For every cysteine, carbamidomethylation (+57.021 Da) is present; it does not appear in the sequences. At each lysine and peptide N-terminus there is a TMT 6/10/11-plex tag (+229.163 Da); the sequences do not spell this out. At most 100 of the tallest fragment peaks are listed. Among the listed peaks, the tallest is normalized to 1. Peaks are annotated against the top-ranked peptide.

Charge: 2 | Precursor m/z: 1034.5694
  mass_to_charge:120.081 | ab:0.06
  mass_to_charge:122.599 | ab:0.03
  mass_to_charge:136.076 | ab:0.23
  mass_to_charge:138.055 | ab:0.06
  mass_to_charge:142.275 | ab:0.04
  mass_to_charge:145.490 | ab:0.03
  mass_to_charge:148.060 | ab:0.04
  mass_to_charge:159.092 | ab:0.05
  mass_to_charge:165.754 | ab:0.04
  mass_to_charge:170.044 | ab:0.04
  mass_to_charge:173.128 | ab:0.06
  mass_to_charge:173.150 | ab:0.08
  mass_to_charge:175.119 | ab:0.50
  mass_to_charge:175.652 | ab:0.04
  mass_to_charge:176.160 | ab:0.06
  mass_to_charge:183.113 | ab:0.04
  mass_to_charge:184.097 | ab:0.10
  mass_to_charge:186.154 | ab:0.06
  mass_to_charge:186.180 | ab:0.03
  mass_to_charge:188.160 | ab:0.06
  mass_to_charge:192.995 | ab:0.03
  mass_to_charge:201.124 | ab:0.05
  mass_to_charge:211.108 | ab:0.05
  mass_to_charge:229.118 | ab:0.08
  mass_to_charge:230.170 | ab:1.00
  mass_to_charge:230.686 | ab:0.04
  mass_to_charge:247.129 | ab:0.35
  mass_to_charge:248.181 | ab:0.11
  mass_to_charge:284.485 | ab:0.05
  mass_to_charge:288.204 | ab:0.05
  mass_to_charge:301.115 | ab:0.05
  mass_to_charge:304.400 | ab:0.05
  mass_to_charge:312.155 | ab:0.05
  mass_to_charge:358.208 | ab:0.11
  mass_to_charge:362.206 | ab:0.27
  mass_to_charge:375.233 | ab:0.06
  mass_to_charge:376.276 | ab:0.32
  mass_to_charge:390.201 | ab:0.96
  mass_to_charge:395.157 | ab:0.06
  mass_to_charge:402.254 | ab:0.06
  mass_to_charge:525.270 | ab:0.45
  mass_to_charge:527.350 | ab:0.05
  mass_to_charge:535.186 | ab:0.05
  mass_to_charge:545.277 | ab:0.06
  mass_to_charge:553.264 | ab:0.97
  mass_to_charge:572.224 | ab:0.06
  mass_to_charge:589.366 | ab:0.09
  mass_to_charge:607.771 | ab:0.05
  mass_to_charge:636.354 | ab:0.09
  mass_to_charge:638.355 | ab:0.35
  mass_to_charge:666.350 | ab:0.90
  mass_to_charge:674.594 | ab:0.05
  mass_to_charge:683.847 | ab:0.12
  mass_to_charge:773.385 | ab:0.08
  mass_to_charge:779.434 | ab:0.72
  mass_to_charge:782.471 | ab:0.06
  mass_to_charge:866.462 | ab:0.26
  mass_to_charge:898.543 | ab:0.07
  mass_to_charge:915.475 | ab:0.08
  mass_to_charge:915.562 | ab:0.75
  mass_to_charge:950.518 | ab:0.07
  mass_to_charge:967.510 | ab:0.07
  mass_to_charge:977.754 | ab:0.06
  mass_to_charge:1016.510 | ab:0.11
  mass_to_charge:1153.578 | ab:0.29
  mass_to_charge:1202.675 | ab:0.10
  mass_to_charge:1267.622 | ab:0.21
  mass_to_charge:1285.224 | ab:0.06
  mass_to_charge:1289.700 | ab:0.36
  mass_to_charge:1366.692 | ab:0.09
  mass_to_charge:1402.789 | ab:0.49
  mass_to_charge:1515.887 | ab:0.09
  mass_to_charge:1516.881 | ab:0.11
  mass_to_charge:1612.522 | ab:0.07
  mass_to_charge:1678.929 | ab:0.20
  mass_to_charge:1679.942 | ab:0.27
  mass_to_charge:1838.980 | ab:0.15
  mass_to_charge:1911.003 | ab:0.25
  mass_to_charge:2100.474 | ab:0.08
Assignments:
175.119 → y(1)+
288.204 → y(2)+
375.233 → y(3)+
589.366 → y(5)+
915.562 → y(8)+
1202.675 → y(11)+
1289.700 → y(12)+
1402.789 → y(13)+
1515.887 → y(14)+
1678.929 → y(15)+
390.201 → b(1)+
553.264 → b(2)+
666.350 → b(3)+
779.434 → b(4)+
866.462 → b(5)+
967.510 → b(6)+
1153.578 → b(8)+
1267.622 → b(9)+
1366.692 → b(10)+
358.208 → y(3)-NH3+
898.543 → y(8)-NH3+
636.354 → y(12)-H2O++
362.206 → a(1)+
525.270 → a(2)+
638.355 → a(3)+
173.128 → internal-LS-CO
183.113 → internal-LS-H2O
201.124 → internal-LS
301.115 → internal-ADN
136.076 → immonium Y
230.170 → intact tag
1516.881 → y(14)+ 13C
1679.942 → y(15)+ 13C
Likeliest peptide: CYILSTADNVLTLSLR [99%]
Modifications: only the fixed ones
Monoisotopic mass: 2067.1237 Da
Mass error: +0.3 ppm
Share of listed intensity explained: 74%
Bond coverage: 13 of 15
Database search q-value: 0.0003
Organism: Homo sapiens
Measured neutral mass: 2067.124 Da
Stretches of unproven order: A7-D8, T12-L13

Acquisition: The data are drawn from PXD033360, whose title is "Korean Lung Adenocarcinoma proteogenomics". The sample comes from Homo sapiens. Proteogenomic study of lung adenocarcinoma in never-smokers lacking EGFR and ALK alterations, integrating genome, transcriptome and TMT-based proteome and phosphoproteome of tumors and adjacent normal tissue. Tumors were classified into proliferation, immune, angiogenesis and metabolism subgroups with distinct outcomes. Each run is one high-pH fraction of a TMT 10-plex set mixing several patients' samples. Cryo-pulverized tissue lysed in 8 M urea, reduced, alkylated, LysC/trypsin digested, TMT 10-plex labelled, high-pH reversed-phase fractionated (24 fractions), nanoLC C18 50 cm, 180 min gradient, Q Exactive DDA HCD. Conditions of this sample: material: lung tissue; clinical group: never-smoker lung adenocarcinoma without EGFR or ALK alteration; extract: tryptic peptides, high-pH reversed-phase fraction, global proteome; fraction: 22. The proteins underwent trypsin digestion. Acquisition details: instrument Q Exactive, fragmentation HCD.